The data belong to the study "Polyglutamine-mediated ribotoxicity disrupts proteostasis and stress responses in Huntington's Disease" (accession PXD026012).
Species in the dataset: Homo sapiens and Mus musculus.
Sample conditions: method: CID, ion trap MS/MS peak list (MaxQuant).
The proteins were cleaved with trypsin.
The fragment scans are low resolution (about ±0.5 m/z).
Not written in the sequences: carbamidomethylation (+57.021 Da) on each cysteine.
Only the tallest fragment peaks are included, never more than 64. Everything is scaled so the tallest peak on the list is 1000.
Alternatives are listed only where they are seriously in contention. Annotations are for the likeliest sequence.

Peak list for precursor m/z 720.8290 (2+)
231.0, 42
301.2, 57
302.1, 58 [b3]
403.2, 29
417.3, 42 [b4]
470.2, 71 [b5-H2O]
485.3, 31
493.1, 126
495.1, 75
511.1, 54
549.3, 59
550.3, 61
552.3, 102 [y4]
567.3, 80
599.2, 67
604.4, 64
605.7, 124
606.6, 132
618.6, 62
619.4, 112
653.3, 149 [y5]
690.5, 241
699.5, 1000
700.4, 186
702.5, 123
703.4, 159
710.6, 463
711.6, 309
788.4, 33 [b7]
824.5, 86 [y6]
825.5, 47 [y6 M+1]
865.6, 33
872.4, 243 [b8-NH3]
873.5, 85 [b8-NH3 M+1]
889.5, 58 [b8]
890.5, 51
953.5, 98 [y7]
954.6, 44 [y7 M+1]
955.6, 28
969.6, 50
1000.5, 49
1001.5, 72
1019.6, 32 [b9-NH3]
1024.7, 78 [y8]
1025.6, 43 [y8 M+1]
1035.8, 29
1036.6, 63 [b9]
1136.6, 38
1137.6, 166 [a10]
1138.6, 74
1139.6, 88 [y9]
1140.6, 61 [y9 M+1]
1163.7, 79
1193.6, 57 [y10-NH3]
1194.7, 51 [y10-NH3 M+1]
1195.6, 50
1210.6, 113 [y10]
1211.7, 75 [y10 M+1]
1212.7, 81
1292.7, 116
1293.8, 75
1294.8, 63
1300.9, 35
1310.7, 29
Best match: TEADAEK[Carbamyl]TFEEK (confidence 90%)
PTMs: carbamylation on K7; Calculated monoisotopic mass: 1439.6416 Da; Precursor error: +1.3 ppm; Intensity explained: 30%; Backbone bonds with an ion: 8 of 11; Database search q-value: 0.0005; Protein: Nucleolin (NCL, P19338); Location: 438-449; Residues the ladder does not order: T1-E2, E10-K12